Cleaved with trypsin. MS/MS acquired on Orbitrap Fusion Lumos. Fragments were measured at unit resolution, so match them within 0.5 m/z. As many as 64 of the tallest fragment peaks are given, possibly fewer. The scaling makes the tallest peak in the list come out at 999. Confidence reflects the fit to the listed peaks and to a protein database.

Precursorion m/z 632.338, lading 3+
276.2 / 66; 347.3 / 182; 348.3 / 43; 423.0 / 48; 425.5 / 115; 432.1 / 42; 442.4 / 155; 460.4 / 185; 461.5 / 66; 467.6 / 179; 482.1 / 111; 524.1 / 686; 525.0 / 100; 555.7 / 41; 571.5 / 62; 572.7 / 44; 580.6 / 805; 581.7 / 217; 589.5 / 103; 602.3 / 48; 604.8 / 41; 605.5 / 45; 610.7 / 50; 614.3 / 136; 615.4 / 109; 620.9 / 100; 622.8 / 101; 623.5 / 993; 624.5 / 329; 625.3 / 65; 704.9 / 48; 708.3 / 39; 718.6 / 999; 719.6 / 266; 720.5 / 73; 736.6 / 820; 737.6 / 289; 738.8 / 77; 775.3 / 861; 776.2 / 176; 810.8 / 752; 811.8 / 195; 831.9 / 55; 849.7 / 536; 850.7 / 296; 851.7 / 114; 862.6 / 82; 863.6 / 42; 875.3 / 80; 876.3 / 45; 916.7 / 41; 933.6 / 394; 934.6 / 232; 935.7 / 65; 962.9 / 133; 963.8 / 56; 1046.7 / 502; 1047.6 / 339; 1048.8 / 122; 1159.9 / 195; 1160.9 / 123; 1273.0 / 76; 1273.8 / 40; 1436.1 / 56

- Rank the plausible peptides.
  #1 PMNVFESGAILLYLAEK	confident, 99%

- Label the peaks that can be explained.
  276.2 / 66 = y2; 347.3 / 182 = y3; 348.3 / 43 = ?; 423.0 / 48 = b8-H2O^2; 425.5 / 115 = y7^2; 432.1 / 42 = b8^2; 442.4 / 155 = b4; 460.4 / 185 = y4; 461.5 / 66 = y4 13C; 467.6 / 179 = b9^2; 482.1 / 111 = y8^2; 524.1 / 686 = b10^2; 525.0 / 100 = ?; 555.7 / 41 = ?; 571.5 / 62 = ?; 572.7 / 44 = ?; 580.6 / 805 = b11^2; 581.7 / 217 = ?; 589.5 / 103 = b5 or y11^2; 602.3 / 48 = ?; 604.8 / 41 = ?; 605.5 / 45 = y5-H2O; 610.7 / 50 = ?; 614.3 / 136 = ?; 615.4 / 109 = ?; 620.9 / 100 = ?; 622.8 / 101 = ?; 623.5 / 993 = y5; 624.5 / 329 = y5 13C; 625.3 / 65 = ?; 704.9 / 48 = ?; 708.3 / 39 = ?; 718.6 / 999 = b13^2 or b6; 719.6 / 266 = ?; 720.5 / 73 = ?; 736.6 / 820 = y6; 737.6 / 289 = y6 13C; 738.8 / 77 = ?; 775.3 / 861 = b14^2; 776.2 / 176 = ?; 810.8 / 752 = b15^2; 811.8 / 195 = ?; 831.9 / 55 = ?; 849.7 / 536 = y7; 850.7 / 296 = y7 13C; 851.7 / 114 = ?; 862.6 / 82 = b8; 863.6 / 42 = b8 13C; 875.3 / 80 = b16^2; 876.3 / 45 = ?; 916.7 / 41 = ?; 933.6 / 394 = b9; 934.6 / 232 = b9 13C; 935.7 / 65 = ?; 962.9 / 133 = y8; 963.8 / 56 = y8 13C; 1046.7 / 502 = b10; 1047.6 / 339 = b10 13C; 1048.8 / 122 = ?; 1159.9 / 195 = b11 or y11-H2O; 1160.9 / 123 = ?; 1273.0 / 76 = b12; 1273.8 / 40 = b12 13C; 1436.1 / 56 = ?

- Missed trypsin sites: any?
  Missed sites: 0.

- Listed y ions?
  y2, y3, y4, y5, y6, y7 and y8.